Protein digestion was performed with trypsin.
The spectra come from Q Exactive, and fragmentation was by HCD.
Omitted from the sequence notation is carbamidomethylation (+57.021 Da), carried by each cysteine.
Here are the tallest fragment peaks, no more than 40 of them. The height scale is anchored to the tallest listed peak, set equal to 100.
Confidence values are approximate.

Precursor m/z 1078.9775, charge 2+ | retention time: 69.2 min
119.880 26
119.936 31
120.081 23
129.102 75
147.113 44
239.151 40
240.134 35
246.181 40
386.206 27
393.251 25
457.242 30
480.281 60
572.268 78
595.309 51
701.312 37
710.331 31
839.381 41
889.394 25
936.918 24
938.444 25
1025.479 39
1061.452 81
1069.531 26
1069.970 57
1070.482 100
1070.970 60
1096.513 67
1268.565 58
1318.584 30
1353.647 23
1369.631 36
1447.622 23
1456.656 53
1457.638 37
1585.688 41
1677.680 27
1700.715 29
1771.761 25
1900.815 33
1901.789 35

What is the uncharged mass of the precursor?
By the relation M = (m/z − 1.00728) × 2, M is 2155.940 Da.

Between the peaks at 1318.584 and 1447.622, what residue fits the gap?
Peak-to-peak difference 129.038; matches glutamate (E), residue mass 129.043.

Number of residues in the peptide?
It has 20 residues.

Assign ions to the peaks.
y1 +K = 147.113, y2 +V = 246.181, y3 +F = 393.251, y4 +S = 480.281, y5 +D = 595.309, y6 +D = 710.331, y7 +E = 839.381, y8 +V = 938.444, y9 +S = 1025.479, y10 +A = 1096.513, y12 +GD = 1268.565, y13 +T = 1369.631, y14 +S = 1456.656, y15 +E = 1585.688, y16 +D = 1700.715, y17 +A = 1771.761, y18 +E = 1900.815, b3 +KQE = 386.206, b4 +A = 457.242, b5 +D = 572.268, b6 +E = 701.312, b8 +ST = 889.394, b10 +GD = 1061.452, b13 +ASV = 1318.584, b14 +E = 1447.622, b16 +DD = 1677.680, y1-H2O = 129.102, b2-H2O = 239.151, b2-NH3 = 240.134, prec-H2O 2+ = 1069.970, Imm-F = 120.081

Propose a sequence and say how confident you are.
KQEADESTGDASVEDDSFVK (near certain, 99%)